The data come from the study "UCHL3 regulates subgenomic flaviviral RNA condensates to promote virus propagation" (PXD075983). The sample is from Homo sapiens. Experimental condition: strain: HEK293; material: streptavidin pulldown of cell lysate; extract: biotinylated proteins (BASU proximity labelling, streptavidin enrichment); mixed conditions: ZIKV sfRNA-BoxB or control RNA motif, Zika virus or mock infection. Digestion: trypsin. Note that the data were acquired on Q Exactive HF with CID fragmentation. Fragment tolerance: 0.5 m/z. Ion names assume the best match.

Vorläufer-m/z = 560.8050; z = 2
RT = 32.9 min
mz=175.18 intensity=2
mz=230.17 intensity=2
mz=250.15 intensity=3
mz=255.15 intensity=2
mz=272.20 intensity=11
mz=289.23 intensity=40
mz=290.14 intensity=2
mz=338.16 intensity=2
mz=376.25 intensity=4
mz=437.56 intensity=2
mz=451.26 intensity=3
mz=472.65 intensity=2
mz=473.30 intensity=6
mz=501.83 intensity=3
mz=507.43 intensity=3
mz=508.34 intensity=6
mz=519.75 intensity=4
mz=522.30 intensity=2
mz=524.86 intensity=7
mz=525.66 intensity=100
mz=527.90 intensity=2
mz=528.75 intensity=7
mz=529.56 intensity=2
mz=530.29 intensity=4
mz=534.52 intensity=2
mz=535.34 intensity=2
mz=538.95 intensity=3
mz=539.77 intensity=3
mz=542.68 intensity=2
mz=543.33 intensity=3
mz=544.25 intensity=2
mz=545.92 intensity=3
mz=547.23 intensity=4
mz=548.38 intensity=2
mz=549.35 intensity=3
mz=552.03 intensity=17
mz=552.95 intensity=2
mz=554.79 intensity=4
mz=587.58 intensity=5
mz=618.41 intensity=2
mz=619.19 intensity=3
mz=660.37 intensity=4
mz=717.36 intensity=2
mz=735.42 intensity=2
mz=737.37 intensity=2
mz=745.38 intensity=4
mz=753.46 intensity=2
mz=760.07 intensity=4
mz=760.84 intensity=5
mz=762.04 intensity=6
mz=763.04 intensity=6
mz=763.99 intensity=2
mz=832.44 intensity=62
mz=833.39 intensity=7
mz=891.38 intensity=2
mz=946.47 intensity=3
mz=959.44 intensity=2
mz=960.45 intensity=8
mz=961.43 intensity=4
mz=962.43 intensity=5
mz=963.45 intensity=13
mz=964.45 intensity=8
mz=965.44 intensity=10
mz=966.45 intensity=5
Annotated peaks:
ion	m/z
y2 +NR	289.23
y7	745.38
b1 +(+304.21)-A	376.25
b3 +GN	547.23
b4 +I	660.37
b5 +G	717.36
b6 +D	832.44
b7 +N	946.47
y2-NH3	272.20
b3-NH3	530.29
p-H2O++	552.03
b3 iso1	548.38
b6 iso1	833.39
Ranking:
* (+304.21)-AGNIGDNR 0.98
Formula: C39[13C]7H78N14[15N]2O16; Precursor mass error: -0.2 ppm; Intensity explained: 37%; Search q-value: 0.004; Species: Homo sapiens; Observed mass: 1119.595 Da; Cleavage: one end was not made by the enzyme; Order taken from the database: G2-N3